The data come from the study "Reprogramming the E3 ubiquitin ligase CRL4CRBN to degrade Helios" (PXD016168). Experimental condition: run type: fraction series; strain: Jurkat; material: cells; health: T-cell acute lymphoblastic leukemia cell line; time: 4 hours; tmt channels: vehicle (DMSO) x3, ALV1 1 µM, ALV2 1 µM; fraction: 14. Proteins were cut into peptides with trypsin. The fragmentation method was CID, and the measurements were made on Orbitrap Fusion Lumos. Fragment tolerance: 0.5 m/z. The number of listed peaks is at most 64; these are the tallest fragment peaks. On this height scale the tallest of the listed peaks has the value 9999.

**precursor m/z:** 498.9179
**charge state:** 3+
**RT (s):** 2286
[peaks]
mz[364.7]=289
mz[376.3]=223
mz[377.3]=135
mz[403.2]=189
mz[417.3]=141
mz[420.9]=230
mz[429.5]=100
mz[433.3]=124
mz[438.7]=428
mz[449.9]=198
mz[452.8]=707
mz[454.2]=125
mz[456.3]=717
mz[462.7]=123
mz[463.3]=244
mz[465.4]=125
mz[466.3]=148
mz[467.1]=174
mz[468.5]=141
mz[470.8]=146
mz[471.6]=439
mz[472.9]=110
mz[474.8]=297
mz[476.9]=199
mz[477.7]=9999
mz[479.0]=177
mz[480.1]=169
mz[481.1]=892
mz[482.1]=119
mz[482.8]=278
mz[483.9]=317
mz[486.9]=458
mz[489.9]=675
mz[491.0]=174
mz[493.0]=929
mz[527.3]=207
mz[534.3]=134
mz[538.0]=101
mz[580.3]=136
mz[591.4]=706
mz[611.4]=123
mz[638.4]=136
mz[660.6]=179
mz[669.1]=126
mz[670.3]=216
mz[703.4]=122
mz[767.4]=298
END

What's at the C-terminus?
Arginine, symbol R.

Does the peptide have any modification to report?
Yes, specifically a TMT 6/10/11-plex tag on the N-terminus, oxidation on M3 and oxidation on M8.

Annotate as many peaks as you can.
591.4: y5; 364.7: y6(2+) +H; 767.4: b4; 452.8: b5(2+) +H; 481.1: b6(2+) +G; 463.3: a2; 493.0: prec-H2O(3+)

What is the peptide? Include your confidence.
1. (+229.16)-NFM(+15.99)EHGLM(+15.99)VR (0.99)

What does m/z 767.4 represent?
m/z 767.4 corresponds to b4, i.e. the first 4 residues (NFME), charge 1+.

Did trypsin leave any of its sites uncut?
Missed cleavages: none.